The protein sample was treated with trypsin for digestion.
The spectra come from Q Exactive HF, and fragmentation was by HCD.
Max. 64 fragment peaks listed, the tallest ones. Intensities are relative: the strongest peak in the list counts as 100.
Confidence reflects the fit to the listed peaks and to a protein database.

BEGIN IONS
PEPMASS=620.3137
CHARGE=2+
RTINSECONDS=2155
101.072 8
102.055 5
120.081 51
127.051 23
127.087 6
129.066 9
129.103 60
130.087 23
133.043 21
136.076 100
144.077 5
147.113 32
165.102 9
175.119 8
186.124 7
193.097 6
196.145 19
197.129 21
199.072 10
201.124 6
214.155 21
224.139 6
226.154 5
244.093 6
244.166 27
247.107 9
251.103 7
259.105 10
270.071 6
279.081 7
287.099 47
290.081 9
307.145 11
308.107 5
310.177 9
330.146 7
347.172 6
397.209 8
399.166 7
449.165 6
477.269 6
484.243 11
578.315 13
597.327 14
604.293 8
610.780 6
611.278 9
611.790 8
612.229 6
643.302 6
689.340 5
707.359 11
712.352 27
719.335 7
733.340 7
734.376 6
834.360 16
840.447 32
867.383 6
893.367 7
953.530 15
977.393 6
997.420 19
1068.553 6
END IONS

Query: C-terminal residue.
That is lysine (K).

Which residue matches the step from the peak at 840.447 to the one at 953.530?
Gap: 113.083 | Match: leucine or isoleucine (L/I) | Residue mass: 113.084

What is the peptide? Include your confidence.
{"(cam)-NDIKDLSSYK": "good, 85%", "anything else": "speculative, 15%"}

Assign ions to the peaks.
y1-H2O: 129.103
y1-NH3: 130.087
Y immonium: 136.076
a1: 144.077
y1: 147.113
internal LS: 201.124
internal SY: 251.103
a2: 259.105
b2-NH3: 270.071
b2: 287.099
y2: 310.177
y3: 397.209
y8++: 477.269
y4: 484.243
y5: 597.327
b5: 643.302
y6: 712.352
y7: 840.447
y8: 953.530
y9: 1068.553